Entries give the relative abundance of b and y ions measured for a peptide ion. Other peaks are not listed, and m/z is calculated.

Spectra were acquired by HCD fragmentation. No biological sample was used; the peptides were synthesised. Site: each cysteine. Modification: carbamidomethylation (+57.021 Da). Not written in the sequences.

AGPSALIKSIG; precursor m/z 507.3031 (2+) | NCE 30
picco 942.5618: 1 "y10"
picco 885.5404: 3 "y9"
picco 825.4828: 4 "b9"
picco 788.4876: 20 "y8"
picco 701.4556: 15 "y7"
picco 630.4185: 17 "y6"
picco 517.3344: 12 "y5"
picco 497.2718: 4 "b6"
picco 471.7846: 7 "y10++"
picco 443.2738: 100 "y9++"
picco 394.7475: 2 "y8++"
picco 384.1878: 4 "b5"
picco 313.1506: 3 "b4"
picco 226.1186: 2 "b3"
picco 189.1234: 21 "y2"
picco 129.0659: 3 "b2"

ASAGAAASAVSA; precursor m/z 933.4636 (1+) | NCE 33
picco 844.4159: 8 "b11"
picco 757.3839: 28 "b10"
picco 658.3155: 58 "b9"
picco 587.2784: 46 "b8"
picco 505.2617: 3 "y6"
picco 500.2463: 60 "b7"
picco 429.2092: 100 "b6"
picco 358.1721: 76 "b5"
picco 287.1350: 28 "b4"
picco 276.1554: 4 "y3"
picco 230.1135: 21 "b3"
picco 177.0870: 6 "y2"
picco 159.0764: 7 "b2"

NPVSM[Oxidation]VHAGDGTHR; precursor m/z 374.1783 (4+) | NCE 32
picco 949.4598: 7 "y9"
picco 850.3914: 26 "y8"
picco 713.3325: 98 "y7"
picco 644.3073: 8 "b6"
picco 642.2954: 89 "y6"
picco 592.2673: 27 "y11++"
picco 585.2739: 24 "y5"
picco 548.7513: 8 "y10++"
picco 475.2336: 23 "y9++"
picco 470.2470: 76 "y4"
picco 426.7053: 12 "b8++"
picco 425.6994: 96 "y8++"
picco 413.2256: 20 "y3"
picco 395.1806: 10 "y11+++"
picco 366.1699: 7 "y10+++"
picco 357.1699: 42 "y7++"
picco 321.6513: 33 "y6++"
picco 317.1581: 15 "y9+++"
picco 312.1779: 100 "y2"
picco 293.1406: 6 "y5++"
picco 284.1353: 31 "y8+++"
picco 235.6271: 59 "y4++"
picco 212.1030: 6 "b2"
picco 207.1164: 24 "y3++"
picco 175.1190: 91 "y1"
picco 156.5926: 45 "y2++"